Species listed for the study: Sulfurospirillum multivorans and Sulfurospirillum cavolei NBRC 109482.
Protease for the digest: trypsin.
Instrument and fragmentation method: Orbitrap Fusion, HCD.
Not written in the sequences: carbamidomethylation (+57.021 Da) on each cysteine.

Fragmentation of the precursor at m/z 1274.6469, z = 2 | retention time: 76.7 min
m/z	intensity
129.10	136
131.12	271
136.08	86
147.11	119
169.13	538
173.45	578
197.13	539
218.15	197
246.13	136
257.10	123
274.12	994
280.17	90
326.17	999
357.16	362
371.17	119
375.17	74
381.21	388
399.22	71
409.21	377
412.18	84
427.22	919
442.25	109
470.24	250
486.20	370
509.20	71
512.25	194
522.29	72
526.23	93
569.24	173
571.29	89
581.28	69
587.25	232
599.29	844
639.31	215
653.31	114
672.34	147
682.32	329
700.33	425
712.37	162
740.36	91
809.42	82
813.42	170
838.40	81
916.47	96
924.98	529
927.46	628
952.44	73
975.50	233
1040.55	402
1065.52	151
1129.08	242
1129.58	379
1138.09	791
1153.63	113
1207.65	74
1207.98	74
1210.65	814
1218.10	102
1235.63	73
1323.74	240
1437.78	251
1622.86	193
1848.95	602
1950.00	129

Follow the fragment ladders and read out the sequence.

Taking the precursor at m/z 1274.6469 with its charge of 2+, we get a neutral mass of 2547.279 Da.

y series from the C-terminal end, starting value H2O + H+ (19.018):
y1 147.11: +128.09 = K
y2 218.15: +71.04 = A
y3 381.21: +163.06 = Y
y4 512.25: +131.04 = M
y6 712.37: +200.12 = a mass that would fit L/I + S, or T + V
y7 813.42: +101.05 = T
y8 927.46: +114.04 = N
y9 1040.55: +113.09 = L/I
y10 1153.63: +113.08 = L/I
y11 1210.65: +57.02 = G
y12 1323.74: +113.09 = L/I
y13 1437.78: +114.04 = N
y15 1622.86: +185.08 = a mass that would fit A + N, or G + Q
y17 1848.95: +226.09 = a mass that would fit E + P
From: last y ion; to: whole peptide (MH+); difference: 699.34 = residues not identified by this step

b ladder, starting at 1.007 for a proton, read from the N-terminus:
b2 274.12: +273.11 = a mass that would fit C(+57.02) + L/I, or S + W
b3 371.17: +97.05 = P
b4 470.24: +99.07 = V
b5 599.29: +129.05 = E
b6 700.33: +101.04 = T
b? 1950.00: +1249.67 = residues not identified by this step

Across the two ladders, b 1950.00 to the complement of y 712.37: 113.08 = L/I
Across the two ladders, b 1950.00 to the complement of y 512.25: 87.04 = S

Together the steps give {273.11}PVET{226.09}{185.08}NLGLLNTLSMYAK, with each open stretch written as its mass. Leu and Ile weigh the same, so both are written L.

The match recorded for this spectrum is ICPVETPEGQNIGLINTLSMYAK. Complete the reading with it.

IC(cam) accounts for the 273.11 gap (calc. 273.115).
PE accounts for the 226.09 gap (calc. 226.095).
GQ accounts for the 185.08 gap (calc. 185.080).
Whole peptide: calculated 2547.271 Da, measured 2547.279.

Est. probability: 0.99
Peaks accounted for:
- y1-H2O+, 129.10
- imm(Y), 136.08
- y1+, 147.11
- internal PV-CO, 169.13
- internal PV, 197.13
- y2+, 218.15
- a2+, 246.13
- b2+, 274.12
- internal PVE, 326.17
- internal CPV, 357.16
- b3+, 371.17
- y3+, 381.21
- internal PEGQ, 412.18
- internal PVET, 427.22
- a4+, 442.25
- b4+, 470.24
- internal CPVE, 486.20
- y4+, 512.25
- internal PEGQN, 526.23
- a5+, 571.29
- b5-H2O+, 581.28
- b5+, 599.29
- internal PEGQNI, 639.31
- internal PVETPE, 653.31
- a6+, 672.34
- b6-H2O+, 682.32
- b6+, 700.33
- y6+, 712.37
- y7+, 813.42
- y17-NH3++, 916.47
- y17++, 924.98
- y8+, 927.46
- y18++, 975.50
- y9+, 1040.55
- y21-H2O++, 1129.08
- y21-NH3++, 1129.58
- y21++, 1138.09
- y10+, 1153.63
- y11+, 1210.65
- y22++, 1218.10
- y12+, 1323.74
- y13+, 1437.78
- y15+, 1622.86
- y17+, 1848.95
- b18+, 1950.00